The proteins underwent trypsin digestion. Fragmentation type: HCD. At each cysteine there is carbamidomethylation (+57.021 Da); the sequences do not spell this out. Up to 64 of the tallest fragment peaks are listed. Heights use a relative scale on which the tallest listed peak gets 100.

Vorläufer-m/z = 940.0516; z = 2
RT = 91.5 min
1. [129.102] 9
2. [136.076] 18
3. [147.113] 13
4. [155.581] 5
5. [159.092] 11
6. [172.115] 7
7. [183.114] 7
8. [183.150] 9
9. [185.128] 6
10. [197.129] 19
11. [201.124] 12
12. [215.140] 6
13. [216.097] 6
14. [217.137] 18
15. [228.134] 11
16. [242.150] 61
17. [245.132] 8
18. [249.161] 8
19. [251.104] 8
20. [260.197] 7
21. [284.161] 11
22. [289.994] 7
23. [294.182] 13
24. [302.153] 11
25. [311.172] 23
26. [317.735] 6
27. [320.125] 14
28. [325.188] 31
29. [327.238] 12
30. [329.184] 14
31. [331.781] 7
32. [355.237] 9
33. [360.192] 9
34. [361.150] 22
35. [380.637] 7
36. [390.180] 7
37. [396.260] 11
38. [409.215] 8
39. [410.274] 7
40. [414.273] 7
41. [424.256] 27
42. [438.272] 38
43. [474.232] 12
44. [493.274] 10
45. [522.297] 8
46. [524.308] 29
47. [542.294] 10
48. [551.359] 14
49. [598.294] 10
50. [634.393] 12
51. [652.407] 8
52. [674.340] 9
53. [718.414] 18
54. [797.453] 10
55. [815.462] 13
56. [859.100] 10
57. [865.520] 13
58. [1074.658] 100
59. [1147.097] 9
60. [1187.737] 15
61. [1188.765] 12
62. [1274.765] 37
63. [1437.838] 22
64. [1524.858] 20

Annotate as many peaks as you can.
y9 = 1074.658, b3 = 242.150, internal IPLN = 438.272, y11 = 1274.765, internal PLN = 325.188, y4 = 524.308, b5-H2O = 424.256, y12 = 1437.838, y13 = 1524.858, Y immonium = 136.076, y10 = 1187.737, internal PLNLI = 551.359, y1 = 147.113, a4 = 327.238, y1-H2O = 129.102, b4 = 355.237, internal PLNLIT = 652.407, y2 = 260.197

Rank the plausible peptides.
AGLLSYSIPLNLITYLK
Confidence: 99%

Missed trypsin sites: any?
Zero.